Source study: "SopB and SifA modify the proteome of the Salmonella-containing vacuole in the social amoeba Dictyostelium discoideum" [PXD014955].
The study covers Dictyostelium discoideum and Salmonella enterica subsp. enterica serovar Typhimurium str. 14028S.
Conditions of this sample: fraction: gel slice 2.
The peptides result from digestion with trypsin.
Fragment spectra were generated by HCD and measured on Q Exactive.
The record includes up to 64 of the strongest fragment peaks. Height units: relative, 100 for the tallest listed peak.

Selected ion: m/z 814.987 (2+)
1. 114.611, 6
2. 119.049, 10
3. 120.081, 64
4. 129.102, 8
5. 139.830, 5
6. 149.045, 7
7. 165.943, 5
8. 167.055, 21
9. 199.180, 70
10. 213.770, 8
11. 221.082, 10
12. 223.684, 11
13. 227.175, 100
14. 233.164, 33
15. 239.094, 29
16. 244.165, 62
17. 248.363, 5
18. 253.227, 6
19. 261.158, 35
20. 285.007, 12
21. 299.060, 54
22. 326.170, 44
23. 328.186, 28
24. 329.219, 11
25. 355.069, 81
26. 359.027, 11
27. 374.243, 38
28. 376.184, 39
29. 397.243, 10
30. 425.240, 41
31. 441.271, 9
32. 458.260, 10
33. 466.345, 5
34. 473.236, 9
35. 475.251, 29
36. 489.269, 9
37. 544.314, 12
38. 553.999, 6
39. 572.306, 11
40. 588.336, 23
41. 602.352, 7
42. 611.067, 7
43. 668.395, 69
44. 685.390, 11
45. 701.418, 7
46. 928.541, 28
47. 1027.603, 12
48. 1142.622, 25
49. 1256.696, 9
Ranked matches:
  ILFLDVLFPLDVPK	confident
Molecular formula: C82H129N15O19
Theoretical neutral mass: 1627.9589 Da
Bonds covered: 7 of 13
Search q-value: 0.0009
Source protein: Probable UDP-glucose:glycoprotein glucosyltransferase A (ggtA, Q8T191)
Residues: 1453-1466
Species: Dictyostelium discoideum
Measured neutral mass: 1627.959 Da
Residues the ladder does not order: L4-D5, L7-F8, P9-L10, D11-V12, P13-K14
What each peak is: 244.17 [y2 +PK], 458.26 [y4 +DV], 668.40 [y6 +PL], 928.54 [y8 +LF], 1027.60 [y9 +V], 227.18 [b2 +IL], 374.24 [b3 +F], 602.35 [b5 +LD], 701.42 [b6 +V], 129.10 [y1-H2O], 199.18 [a2], 233.16 [int LF-CO], 261.16 [int LF], 326.17 [int PLD], 328.19 [int LDV], 376.18 [int FLD], 425.24 [int PLDV], 441.27 [int LDVL], 473.24 [int FPLD], 475.25 [int FLDV], 489.27 [int LFLD], 120.08 [Imm-F]